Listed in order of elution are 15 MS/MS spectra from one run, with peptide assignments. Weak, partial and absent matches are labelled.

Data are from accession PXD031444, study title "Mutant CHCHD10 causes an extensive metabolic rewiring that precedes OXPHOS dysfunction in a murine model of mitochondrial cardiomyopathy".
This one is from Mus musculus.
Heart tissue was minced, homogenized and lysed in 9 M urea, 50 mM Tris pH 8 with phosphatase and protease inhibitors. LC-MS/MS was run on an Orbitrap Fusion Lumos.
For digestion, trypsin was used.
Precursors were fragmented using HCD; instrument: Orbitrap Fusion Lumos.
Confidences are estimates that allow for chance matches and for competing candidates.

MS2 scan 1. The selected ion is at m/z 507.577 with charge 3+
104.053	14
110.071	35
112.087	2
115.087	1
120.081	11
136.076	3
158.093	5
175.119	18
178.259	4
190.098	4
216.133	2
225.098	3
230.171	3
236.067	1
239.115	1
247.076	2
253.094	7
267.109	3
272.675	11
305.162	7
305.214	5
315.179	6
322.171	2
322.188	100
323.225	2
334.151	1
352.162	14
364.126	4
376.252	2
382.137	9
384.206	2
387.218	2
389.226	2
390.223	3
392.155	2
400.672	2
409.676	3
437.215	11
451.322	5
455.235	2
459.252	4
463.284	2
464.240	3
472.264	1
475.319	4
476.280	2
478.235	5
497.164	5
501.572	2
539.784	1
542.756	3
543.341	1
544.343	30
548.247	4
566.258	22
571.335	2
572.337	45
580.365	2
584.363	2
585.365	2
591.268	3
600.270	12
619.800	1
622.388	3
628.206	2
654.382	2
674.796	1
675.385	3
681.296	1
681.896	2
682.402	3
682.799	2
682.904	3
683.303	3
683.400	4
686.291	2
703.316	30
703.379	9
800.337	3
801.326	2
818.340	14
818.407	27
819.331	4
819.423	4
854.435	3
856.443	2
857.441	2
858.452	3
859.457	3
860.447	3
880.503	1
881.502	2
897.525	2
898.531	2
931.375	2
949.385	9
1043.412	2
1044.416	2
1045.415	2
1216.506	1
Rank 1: (+304.21)-N(-17.03)GLMDHEDFR
Conf.: 70%
Peak assignments: 104.053: immonium M, 110.071: immonium H, 112.087: immonium R-NH3, 120.081: immonium F, 158.093: y1-NH3, 175.119: y1, 225.098: internal DH-CO, 239.115: internal HE-CO, 247.076: internal MD, 253.094: internal DH, 267.109: internal HE, 305.162: y2-NH3, 305.214: intact tag, 322.188: y2, 352.162: y5 2+, 364.126: internal DHE-H2O, 382.137: internal DHE, 400.672: y6-H2O 2+, 409.676: y6 2+, 437.215: y3, 459.252: b2, 478.235: b6 2+, 497.164: internal DHED, 501.572: p-H2O 3+, 542.756: b7 2+, 544.343: a3, 548.247: y4-H2O, 566.258: y4, 572.337: b3, 591.268: b8-H2O 2+, 600.270: b8 2+, 675.385: a4, 686.291: y5-NH3, 703.316: y5, 703.379: b4, 800.337: y6-H2O, 818.340: y6, 818.407: b5, 931.375: y7-H2O, 949.385: y7

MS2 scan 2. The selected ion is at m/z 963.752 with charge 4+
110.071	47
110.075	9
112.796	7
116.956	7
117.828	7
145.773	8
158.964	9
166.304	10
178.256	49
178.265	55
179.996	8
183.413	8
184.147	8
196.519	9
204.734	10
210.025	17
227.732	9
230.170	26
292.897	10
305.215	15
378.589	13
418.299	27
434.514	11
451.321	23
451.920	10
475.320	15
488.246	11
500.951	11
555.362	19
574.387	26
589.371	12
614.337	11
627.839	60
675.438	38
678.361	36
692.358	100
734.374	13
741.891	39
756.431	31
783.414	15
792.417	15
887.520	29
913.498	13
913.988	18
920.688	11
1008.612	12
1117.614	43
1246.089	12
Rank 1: (+304.21)-IGVTPDTEHEVTAQAGDAQDGEESPEK(+304.21)K(+304.21) at M+1
Conf.: 95%
Peak assignments: 110.071: immonium H, 305.215: intact tag, 418.299: b1, 451.321: y1, 475.320: b2, 555.362: y4 2+, 574.387: b3, 627.839: b9 2+, 675.438: b4, 692.358: b10 2+, 741.891: b11 2+, 756.431: y8 2+, 783.414: b12-H2O 2+, 792.417: b12 2+, 887.520: b6, 913.498: y11 2+, 1117.614: b8

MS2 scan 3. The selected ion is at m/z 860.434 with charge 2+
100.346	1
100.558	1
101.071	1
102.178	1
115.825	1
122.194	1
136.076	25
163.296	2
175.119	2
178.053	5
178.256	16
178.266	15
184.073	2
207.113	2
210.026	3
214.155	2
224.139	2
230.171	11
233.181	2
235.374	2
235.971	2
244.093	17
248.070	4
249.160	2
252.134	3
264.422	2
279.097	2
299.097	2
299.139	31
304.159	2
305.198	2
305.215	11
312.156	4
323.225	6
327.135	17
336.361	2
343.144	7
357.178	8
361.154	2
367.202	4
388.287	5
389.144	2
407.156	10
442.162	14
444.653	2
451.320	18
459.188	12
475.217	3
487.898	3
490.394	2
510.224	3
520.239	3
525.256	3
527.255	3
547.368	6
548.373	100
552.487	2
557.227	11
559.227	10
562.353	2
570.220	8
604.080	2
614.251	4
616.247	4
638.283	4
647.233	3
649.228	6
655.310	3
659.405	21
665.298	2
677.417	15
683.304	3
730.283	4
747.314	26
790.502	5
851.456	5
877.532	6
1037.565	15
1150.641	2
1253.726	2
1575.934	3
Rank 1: YYDQIC(+57.02)SIEPK(+304.21)
Conf.: 99%
Peak assignments: 101.071: immonium Q, 136.076: immonium Y, 244.093: internal DQ, 248.070: internal C(+57.02)S, 279.097: internal YD, 299.139: a2, 305.215: intact tag, 327.135: b2, 343.144: internal IC(+57.02)S-H2O, 357.178: internal DQI, 361.154: internal IC(+57.02)S, 407.156: internal YDQ, 442.162: b3, 451.320: y1, 520.239: internal YDQI, 548.373: y2, 570.220: b4, 655.310: a5, 659.405: y3-H2O, 665.298: b5-H2O, 677.417: y3, 683.304: b5, 790.502: y4, 877.532: y5, 1037.565: y6, 1150.641: y7

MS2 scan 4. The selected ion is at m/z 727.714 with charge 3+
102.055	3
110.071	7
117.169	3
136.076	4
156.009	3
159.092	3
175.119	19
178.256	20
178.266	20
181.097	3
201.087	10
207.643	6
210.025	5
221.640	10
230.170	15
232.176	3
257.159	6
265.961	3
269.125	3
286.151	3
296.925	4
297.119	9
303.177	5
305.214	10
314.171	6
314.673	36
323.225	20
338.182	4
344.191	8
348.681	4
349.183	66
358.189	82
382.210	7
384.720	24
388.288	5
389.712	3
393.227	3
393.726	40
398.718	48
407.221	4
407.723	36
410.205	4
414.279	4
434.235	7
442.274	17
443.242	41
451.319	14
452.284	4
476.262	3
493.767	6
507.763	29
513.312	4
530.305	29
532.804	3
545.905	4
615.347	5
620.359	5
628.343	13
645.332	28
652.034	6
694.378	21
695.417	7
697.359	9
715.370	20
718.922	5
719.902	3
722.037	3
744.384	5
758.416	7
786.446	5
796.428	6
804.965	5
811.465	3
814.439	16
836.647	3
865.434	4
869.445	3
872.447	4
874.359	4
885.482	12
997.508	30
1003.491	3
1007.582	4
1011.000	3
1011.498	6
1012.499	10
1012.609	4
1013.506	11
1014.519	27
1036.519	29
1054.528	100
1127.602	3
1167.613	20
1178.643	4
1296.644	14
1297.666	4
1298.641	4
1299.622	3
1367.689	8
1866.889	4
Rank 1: (+304.21)-HADSVAELGE(-18.01)QIDNLQR
Conf.: 90%
Peak assignments: 102.055: immonium E, 110.071: immonium H, 175.119: y1, 201.087: internal AE, 221.640: b1 2+, 257.159: b2 2+, 286.151: y2-NH3, 297.119: internal GE(-18.01)Q, 303.177: y2, 305.214: intact tag, 314.171: internal AEL, 314.673: b3 2+, 349.183: b4-H2O 2+, 358.189: b4 2+, 398.718: b5-H2O 2+, 407.723: b5 2+, 410.205: internal LGE(-18.01)Q, 414.279: a1, 434.235: b6-H2O 2+, 442.274: b1, 443.242: b6 2+, 507.763: b7 2+, 513.312: b2, 530.305: y4, 628.343: b3, 645.332: y5, 697.359: b4-H2O, 715.370: b4, 722.037: p-NH3 3+, 758.416: y6, 786.446: a5, 796.428: b5-H2O, 814.439: b5, 869.445: y7-NH3, 885.482: b6, 997.508: y8, 1014.519: b7, 1036.519: y9-H2O, 1054.528: y9, 1127.602: b8, 1167.613: y10, 1296.644: y11, 1367.689: y12

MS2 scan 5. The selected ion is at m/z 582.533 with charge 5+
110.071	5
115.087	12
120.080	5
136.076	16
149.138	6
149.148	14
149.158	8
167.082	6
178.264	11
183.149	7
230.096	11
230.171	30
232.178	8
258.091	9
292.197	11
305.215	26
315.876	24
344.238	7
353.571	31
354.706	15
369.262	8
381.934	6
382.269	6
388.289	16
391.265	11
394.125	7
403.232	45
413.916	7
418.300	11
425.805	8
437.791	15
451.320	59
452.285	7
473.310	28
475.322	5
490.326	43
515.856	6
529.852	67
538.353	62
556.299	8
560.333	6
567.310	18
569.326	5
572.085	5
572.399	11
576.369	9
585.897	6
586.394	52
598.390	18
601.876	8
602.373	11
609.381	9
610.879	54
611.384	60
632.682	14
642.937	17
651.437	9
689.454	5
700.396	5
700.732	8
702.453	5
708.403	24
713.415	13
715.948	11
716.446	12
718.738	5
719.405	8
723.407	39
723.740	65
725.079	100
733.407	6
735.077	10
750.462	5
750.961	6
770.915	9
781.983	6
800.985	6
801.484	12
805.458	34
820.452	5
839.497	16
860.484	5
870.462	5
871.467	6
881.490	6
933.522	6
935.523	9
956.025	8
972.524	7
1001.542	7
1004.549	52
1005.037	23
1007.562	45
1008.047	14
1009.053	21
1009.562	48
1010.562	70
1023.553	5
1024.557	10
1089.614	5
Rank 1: (+304.21)-K(+304.21)LEPSGPISTINPC(+57.02)PPC(+57.02)K(+304.21) at M+1
Conf.: 85%
Peak assignments: 305.215: intact tag, 354.706: y3 2+, 369.262: b1 2+, 403.232: y4 2+, 425.805: b2 2+, 451.320: y1, 490.326: b3 2+, 529.852: b4-H2O 2+, 601.876: b6-H2O 2+, 602.373: b6-H2O 2+ M+1, 610.879: b6 2+, 611.384: b6 2+ M+1, 708.403: y3, 715.948: b8 2+, 716.446: b8 2+ M+1, 750.462: b9-H2O 2+, 750.961: b9-H2O 2+ M+1, 800.985: b10-H2O 2+, 801.484: b10-H2O 2+ M+1, 805.458: y4

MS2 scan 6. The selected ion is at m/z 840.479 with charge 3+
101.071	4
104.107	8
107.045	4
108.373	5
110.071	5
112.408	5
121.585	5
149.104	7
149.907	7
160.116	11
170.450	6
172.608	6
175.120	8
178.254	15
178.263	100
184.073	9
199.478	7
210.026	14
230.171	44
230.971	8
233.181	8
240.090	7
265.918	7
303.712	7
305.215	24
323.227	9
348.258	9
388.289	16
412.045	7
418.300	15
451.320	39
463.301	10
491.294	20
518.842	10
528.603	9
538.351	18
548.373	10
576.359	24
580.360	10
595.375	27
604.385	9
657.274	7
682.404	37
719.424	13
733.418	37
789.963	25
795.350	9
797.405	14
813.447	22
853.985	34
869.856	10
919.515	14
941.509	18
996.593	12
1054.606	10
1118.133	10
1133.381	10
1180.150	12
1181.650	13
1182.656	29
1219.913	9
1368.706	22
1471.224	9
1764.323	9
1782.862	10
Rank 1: (+304.21)-WLK(+304.21)N(+0.98)GQEIQMSGSK(+304.21)
Conf.: 99%
Peak assignments: 101.071: immonium Q, 305.215: intact tag, 451.320: y1, 463.301: a1, 491.294: b1, 518.842: b3 2+, 538.351: y2, 576.359: b4 2+, 595.375: y3, 604.385: b2, 682.404: y4, 733.418: b7 2+, 789.963: b8 2+, 813.447: y5, 853.985: b9 2+, 919.515: b10 2+, 941.509: y6, 1054.606: y7, 1368.706: y10

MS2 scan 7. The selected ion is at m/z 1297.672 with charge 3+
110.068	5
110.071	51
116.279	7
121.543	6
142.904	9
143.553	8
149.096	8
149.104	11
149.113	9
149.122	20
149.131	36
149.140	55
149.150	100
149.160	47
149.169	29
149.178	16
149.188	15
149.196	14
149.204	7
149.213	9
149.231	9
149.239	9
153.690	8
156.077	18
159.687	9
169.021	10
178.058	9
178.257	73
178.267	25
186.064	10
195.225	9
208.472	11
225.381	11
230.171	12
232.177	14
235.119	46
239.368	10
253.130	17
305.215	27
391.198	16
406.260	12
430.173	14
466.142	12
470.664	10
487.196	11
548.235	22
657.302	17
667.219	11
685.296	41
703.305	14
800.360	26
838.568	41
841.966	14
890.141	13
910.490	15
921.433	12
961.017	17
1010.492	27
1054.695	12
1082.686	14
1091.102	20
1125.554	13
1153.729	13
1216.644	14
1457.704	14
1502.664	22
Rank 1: (+304.21)-TK(+304.21)PFAWGDGNHTLFHNPHVNPLPTGYEHP at M+2
Conf.: 90%
Peak assignments: 110.071: immonium H, 235.119: y2-H2O, 253.130: y2, 305.215: intact tag, 406.260: b1, 430.173: internal YEH, 487.196: internal GYEH, 548.235: internal PTGYE, 685.296: y6-H2O, 703.305: y6, 800.360: y7, 838.568: b2, 841.966: b10 2+, 910.490: b11 2+, 961.017: b12 2+, 1010.492: y9, 1054.695: a4, 1082.686: b4, 1091.102: b14 2+, 1153.729: b5, 1216.644: b16 2+, 1457.704: y13

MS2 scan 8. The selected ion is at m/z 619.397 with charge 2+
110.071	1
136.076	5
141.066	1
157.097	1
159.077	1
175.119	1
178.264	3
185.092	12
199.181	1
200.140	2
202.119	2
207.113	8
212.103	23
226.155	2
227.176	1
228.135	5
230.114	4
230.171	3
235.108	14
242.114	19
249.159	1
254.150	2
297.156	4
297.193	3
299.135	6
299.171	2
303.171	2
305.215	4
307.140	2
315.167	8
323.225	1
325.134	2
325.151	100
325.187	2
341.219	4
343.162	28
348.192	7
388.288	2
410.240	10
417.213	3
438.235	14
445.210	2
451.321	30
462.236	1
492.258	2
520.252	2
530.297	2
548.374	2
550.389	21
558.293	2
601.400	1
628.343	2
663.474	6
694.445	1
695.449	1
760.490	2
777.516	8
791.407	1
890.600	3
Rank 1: AYILNLVK(+304.21)
Conf.: 99%
Peak assignments: 136.076: immonium Y, 207.113: a2, 235.108: b2, 305.215: intact tag, 341.219: internal ILN, 348.192: b3, 451.321: y1, 550.389: y2, 558.293: b5-NH3, 663.474: y3, 760.490: y4-NH3, 777.516: y4, 890.600: y5

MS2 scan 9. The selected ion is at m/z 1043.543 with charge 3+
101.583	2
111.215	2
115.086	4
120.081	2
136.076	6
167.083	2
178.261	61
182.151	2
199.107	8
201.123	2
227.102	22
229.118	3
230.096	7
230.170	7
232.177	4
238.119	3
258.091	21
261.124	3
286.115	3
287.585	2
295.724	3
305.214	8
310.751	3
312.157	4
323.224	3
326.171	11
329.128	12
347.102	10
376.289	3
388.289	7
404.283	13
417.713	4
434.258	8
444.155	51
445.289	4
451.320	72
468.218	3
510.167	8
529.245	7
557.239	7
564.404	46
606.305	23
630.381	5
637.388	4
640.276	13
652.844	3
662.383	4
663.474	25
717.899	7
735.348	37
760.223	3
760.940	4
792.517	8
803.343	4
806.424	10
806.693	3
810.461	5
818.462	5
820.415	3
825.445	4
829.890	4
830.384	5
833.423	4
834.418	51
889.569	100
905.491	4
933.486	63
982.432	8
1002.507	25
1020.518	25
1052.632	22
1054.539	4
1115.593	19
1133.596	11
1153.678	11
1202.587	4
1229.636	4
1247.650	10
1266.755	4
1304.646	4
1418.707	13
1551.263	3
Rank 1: (+304.21)-EGDEVVSINGNPC(+57.02)ADLTYPEVIK(+304.21) at M+1
Conf.: 99%
Peak assignments: 136.076: immonium Y, 199.107: internal PE-CO, 201.123: internal SI, 227.102: internal PE, 229.118: internal EV, 230.096: internal PC(+57.02)-CO, 258.091: internal PC(+57.02), 261.124: internal YP, 286.115: internal NGN, 305.214: intact tag, 326.171: internal PEV, 329.128: internal PC(+57.02)A, 347.102: internal C(+57.02)AD, 434.258: b1, 444.155: internal PC(+57.02)AD, 445.289: y5 2+, 451.320: y1, 557.239: internal PC(+57.02)ADL, 564.404: y2, 606.305: b3, 663.474: y3, 735.348: b4, 792.517: y4, 806.424: a5, 834.418: b5, 889.569: y5, 905.491: a6, 933.486: b6, 1002.507: b7-H2O, 1020.518: b7, 1052.632: y6, 1115.593: b8-H2O, 1133.596: b8, 1153.678: y7, 1229.636: b9-H2O, 1247.650: b9, 1266.755: y8, 1418.707: b11

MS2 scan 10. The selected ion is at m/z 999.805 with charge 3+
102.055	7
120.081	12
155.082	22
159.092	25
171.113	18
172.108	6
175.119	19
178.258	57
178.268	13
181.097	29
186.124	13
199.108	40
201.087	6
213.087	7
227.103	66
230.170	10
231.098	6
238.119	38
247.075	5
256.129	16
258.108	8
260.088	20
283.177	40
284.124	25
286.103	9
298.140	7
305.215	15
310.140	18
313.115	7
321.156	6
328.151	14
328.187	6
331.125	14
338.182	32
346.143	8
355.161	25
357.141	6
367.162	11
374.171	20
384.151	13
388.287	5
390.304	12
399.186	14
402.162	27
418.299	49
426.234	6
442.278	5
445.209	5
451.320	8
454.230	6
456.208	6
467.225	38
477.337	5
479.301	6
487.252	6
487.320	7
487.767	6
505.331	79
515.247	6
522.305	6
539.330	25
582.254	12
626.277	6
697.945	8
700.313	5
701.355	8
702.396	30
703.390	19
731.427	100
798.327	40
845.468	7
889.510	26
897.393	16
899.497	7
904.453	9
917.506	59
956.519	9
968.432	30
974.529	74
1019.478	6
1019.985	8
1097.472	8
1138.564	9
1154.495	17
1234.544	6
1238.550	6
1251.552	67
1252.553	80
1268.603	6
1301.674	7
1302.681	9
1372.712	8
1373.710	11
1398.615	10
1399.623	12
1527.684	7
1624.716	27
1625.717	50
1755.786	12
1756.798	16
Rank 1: (+304.21)-LSPEWGPTEAPEFPGEAVSEDEYR at M+1
Conf.: 90%
Peak assignments: 102.055: immonium E, 120.081: immonium F, 155.082: internal GP, 159.092: immonium W, 171.113: internal AV, 175.119: y1, 181.097: internal PT-H2O, 199.108: internal PT, 201.087: internal EA, 213.087: internal TE-H2O, 227.103: internal PE, 231.098: internal TE, 238.119: internal GPT-H2O, 256.129: internal GPT, 258.108: internal GEA, 284.124: internal PGE, 298.140: internal EAP, 305.215: intact tag, 310.140: internal PTE-H2O, 321.156: y2-NH3, 328.151: internal PTE, 338.182: y2, 355.161: internal PGEA, 374.171: internal PEF, 390.304: a1, 399.186: internal PTEA, 418.299: b1, 445.209: internal APEF, 454.230: internal PGEAV, 467.225: y3, 477.337: a2, 487.320: b2-H2O, 505.331: b2, 582.254: y4, 626.277: y11 2+, 731.427: b4, 798.327: y6, 889.510: a5, 897.393: y7, 899.497: b5-H2O, 917.506: b5, 956.519: b6-H2O, 968.432: y8, 974.529: b6, 1097.472: y9, 1154.495: y10, 1251.552: y11, 1252.553: y11 M+1, 1301.674: b9, 1302.681: b9 M+1, 1372.712: b10, 1373.710: b10 M+1, 1398.615: y12, 1399.623: y12 M+1, 1624.716: y14, 1625.717: y14 M+1

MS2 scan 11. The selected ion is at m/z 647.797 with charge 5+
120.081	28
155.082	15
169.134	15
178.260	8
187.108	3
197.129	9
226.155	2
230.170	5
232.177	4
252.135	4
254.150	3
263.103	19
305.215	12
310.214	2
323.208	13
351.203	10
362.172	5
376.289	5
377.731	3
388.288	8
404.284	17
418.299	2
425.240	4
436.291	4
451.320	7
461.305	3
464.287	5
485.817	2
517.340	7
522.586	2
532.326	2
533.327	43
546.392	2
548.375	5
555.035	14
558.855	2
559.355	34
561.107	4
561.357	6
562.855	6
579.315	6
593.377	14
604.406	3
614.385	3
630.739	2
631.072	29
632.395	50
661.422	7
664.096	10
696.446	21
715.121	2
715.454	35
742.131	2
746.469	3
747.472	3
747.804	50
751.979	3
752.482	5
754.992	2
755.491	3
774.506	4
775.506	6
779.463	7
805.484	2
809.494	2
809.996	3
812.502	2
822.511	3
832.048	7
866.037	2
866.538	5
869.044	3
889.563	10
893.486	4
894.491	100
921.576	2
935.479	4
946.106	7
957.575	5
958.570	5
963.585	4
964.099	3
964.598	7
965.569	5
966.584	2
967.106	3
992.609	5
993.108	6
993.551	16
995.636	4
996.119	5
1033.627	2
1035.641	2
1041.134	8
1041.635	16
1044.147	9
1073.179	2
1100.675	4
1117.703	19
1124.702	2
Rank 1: (+304.21)-VEVFDVPGPVLDLK(+304.21)PVVTNRK(+304.21) at M+1
Conf.: 99%
Peak assignments: 120.081: immonium F, 155.082: internal PG, 169.134: internal VP-CO, 197.129: internal VP, 252.135: internal PGP, 254.150: internal VPG, 263.103: internal FD, 305.215: intact tag, 310.214: internal PVL, 351.203: internal VPGP, 362.172: internal VFD, 376.289: a1, 404.284: b1, 425.240: internal PVLD, 451.320: y1, 464.287: internal PGPVL, 517.340: y8 3+, 533.327: b2, 546.392: internal LK(+304.21), 555.035: y9 3+, 559.355: y7 2+, 579.315: internal PGPVLD, 593.377: y10 3+, 604.406: a3, 614.385: b3-H2O, 631.072: y11 3+, 632.395: b3, 661.422: internal DLK(+304.21), 664.096: y12 3+, 696.446: y13 3+, 715.454: y14 3+, 747.804: y15 3+, 774.506: internal LDLK(+304.21), 775.506: y8 2+, 779.463: b4, 805.484: y4-NH3, 822.511: y4, 832.048: y9 2+, 889.563: y10 2+, 894.491: b5, 921.576: y5, 946.106: y11 2+, 965.569: a6, 993.551: b6, 995.636: y12 2+, 1100.675: y7-NH3, 1117.703: y7

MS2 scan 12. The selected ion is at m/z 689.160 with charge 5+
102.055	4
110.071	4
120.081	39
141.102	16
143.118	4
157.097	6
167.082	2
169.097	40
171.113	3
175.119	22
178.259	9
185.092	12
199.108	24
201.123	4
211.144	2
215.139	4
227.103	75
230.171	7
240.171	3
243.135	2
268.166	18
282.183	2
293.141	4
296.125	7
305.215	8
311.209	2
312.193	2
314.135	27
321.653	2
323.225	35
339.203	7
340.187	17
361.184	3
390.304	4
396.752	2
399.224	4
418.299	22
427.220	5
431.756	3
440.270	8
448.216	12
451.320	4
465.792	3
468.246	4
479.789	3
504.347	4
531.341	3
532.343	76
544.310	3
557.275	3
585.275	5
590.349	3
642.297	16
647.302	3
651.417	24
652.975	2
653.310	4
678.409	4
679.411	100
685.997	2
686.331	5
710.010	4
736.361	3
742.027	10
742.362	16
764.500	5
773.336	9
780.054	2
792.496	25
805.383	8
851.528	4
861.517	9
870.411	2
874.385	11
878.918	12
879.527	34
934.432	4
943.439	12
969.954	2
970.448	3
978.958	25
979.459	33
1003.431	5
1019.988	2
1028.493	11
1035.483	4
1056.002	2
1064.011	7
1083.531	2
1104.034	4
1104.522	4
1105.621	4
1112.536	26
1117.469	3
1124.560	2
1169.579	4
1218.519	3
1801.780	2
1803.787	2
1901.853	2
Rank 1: (+304.21)-FRLNFLSPELPAVAEFSTNETMGHSADR at M+1
Conf.: 85%
Peak assignments: 102.055: immonium E, 110.071: immonium H, 120.081: immonium F, 175.119: y1, 293.141: y5 2+, 305.215: intact tag, 321.653: y6 2+, 361.184: y3, 448.216: y4, 585.275: y5, 642.297: y6, 773.336: y7, 874.385: y8, 1003.431: y9, 1117.469: y10, 1218.519: y11, 1901.853: y18-H2O

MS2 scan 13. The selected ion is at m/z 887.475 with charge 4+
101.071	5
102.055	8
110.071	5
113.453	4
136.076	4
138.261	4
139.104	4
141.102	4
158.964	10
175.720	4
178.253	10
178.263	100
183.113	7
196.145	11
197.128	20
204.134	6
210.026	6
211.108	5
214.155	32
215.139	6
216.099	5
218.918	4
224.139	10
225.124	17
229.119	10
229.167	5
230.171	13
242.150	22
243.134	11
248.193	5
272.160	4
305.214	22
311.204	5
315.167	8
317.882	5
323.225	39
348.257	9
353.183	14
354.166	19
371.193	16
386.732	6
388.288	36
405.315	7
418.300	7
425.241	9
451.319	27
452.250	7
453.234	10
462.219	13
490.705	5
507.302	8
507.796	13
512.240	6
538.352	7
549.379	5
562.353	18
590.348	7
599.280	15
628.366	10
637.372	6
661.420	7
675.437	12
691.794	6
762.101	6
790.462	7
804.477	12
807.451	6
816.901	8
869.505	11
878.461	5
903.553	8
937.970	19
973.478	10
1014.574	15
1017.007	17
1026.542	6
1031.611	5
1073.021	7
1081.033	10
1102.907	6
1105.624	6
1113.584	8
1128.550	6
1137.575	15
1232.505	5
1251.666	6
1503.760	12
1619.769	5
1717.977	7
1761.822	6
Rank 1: QLEVEK(+304.21)LELQSALEEAEASLEHEEGK(+304.21)
Conf.: 99%
Peak assignments: 101.071: a1, 102.055: immonium E, 110.071: immonium H, 214.155: a2, 224.139: b2-H2O, 225.124: b2-NH3, 242.150: b2, 272.160: internal SAL, 305.214: intact tag, 353.183: b3-H2O, 354.166: b3-NH3, 371.193: b3, 451.319: y1, 452.250: y5 2+, 453.234: b4-NH3, 507.302: b6-H2O 2+, 507.796: b6-NH3 2+, 628.366: b8-H2O 2+, 661.420: internal VEK(+304.21), 675.437: internal EK(+304.21)L, 790.462: internal EVEK(+304.21), 804.477: internal EK(+304.21)LE, 816.901: y12 2+, 937.970: y14 2+, 973.478: y15 2+, 1014.574: b6-NH3, 1017.007: y16 2+, 1026.542: y22 3+, 1031.611: b6, 1081.033: y17 2+, 1113.584: b17-H2O 2+, 1137.575: y18 2+, 1503.760: y11

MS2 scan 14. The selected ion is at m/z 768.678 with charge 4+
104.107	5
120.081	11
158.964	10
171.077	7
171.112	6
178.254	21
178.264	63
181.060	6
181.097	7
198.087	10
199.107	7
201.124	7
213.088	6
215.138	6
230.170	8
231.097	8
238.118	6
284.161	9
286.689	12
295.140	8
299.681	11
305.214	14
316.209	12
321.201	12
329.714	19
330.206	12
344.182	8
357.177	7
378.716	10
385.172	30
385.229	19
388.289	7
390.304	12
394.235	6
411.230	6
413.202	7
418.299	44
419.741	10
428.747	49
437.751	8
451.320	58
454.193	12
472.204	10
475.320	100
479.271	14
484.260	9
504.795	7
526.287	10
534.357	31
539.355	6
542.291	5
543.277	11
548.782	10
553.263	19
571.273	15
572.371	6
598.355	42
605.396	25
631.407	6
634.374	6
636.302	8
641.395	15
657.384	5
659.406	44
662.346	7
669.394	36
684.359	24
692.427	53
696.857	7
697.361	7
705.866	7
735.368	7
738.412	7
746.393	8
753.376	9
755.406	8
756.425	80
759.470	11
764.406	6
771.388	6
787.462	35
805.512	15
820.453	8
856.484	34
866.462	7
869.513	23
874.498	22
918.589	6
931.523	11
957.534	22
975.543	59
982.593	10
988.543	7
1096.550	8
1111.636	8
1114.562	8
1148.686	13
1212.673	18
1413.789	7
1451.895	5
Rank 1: (+304.21)-LGPSQSTPTGESVISITELISAM(+15.99)K(+304.21) at M+1
Conf.: 99%
Peak assignments: 171.112: internal TP-CO, 181.097: internal TP-H2O, 199.107: internal TP, 201.124: internal IS, 213.088: internal TE-H2O, 215.138: internal IT, 231.097: internal TE, 299.681: y2 2+, 305.214: intact tag, 344.182: internal ITE, 357.177: internal TPTG, 378.716: y4 2+, 385.172: internal PTGE, 390.304: a1, 418.299: b1, 451.320: y1, 472.204: internal PTGES, 475.320: b2, 534.357: y2-CH4SO, 571.273: internal PTGESV, 572.371: b3, 598.355: y2, 605.396: y3-CH4SO, 631.407: a4, 641.395: b4-H2O, 659.406: b4, 669.394: y3, 692.427: y4-CH4SO, 738.412: y4-H2O, 756.425: y4, 759.470: a5, 787.462: b5, 805.512: y5-CH4SO, 869.513: y5, 874.498: b6, 918.589: y6-CH4SO, 957.534: b7-H2O, 975.543: b7, 982.593: y6, 1111.636: y7, 1148.686: y8-CH4SO, 1212.673: y8

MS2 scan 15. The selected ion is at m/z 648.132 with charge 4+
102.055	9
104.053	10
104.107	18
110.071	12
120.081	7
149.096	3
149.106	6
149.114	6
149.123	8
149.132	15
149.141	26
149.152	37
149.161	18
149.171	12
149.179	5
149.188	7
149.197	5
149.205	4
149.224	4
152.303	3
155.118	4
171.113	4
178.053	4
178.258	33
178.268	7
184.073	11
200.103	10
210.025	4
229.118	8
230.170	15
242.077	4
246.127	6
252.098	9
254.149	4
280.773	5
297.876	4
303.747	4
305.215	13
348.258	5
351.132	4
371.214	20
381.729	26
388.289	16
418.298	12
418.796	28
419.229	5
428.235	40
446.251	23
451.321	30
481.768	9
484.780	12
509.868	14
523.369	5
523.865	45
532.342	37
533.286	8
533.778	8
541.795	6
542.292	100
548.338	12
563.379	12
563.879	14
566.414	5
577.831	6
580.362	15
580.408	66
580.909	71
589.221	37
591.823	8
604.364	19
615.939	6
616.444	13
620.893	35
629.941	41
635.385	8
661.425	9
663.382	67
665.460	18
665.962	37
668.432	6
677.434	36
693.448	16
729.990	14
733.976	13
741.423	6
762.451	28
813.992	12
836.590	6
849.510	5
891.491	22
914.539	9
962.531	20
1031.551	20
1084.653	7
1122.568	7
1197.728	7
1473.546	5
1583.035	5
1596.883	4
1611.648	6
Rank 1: (+304.21)-LNMVEAC(+57.02)LLDK(+304.21)LEK(+304.21) at M+1
Conf.: 99%
Peak assignments: 102.055: immonium E, 104.053: immonium M, 305.215: intact tag, 418.298: b1, 451.321: y1, 532.342: b2, 563.379: y4 2+, 563.879: y4 2+ M+1, 580.362: y2, 620.893: y5 2+, 635.385: a3, 661.425: internal LDK(+304.21), 663.382: b3, 668.432: y6-H2O 2+, 677.434: y6 2+, 693.448: y3, 733.976: y7 2+, 762.451: b4, 813.992: y8 2+, 849.510: y9 2+, 891.491: b5, 962.531: b6, 1122.568: b7